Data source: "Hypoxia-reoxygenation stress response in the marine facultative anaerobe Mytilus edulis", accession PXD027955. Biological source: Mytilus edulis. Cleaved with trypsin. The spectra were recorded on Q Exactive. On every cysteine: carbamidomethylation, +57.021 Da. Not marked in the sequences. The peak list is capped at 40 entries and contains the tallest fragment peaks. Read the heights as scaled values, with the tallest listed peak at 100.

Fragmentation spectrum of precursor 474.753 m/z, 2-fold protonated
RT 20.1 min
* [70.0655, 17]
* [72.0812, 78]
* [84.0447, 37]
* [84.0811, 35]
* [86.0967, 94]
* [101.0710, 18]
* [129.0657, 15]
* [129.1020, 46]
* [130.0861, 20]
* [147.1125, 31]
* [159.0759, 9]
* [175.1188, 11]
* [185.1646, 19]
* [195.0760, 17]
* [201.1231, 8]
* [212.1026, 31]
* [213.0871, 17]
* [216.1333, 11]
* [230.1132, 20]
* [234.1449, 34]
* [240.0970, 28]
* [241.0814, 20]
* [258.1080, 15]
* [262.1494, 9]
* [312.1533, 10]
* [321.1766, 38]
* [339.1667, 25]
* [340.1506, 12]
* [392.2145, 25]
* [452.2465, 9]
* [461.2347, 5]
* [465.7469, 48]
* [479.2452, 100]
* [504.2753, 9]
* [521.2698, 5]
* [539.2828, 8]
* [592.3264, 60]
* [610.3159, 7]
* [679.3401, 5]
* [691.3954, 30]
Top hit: QEVISASSK
Probability correct: 0.99
Runners-up: n/a
Modifications: none; Formula: C39H69N11O16; Explained intensity: 84%; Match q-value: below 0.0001; Residues the ladder does not order: Q1-E2
Labelled peaks:
72.08 → imm(V)
84.04 → imm(E-H2O)
84.08 → imm(K-NH3)
86.10 → imm(L/I)
101.07 → a1
129.10 → y1-H2O
130.09 → y1-NH3
147.11 → y1
159.08 → SA internal
201.12 → IS internal
216.13 → y2-H2O
230.11 → a2
234.14 → y2
240.10 → b2-H2O
241.08 → b2-NH3
258.11 → b2
321.18 → y3
339.17 → b3-H2O
340.15 → b3-NH3
392.21 → y4
452.25 → b4-H2O
461.23 → y5-H2O
465.75 → prec-H2O++
479.25 → y5
539.28 → b5-H2O
592.33 → y6
610.32 → b6-H2O
691.40 → y7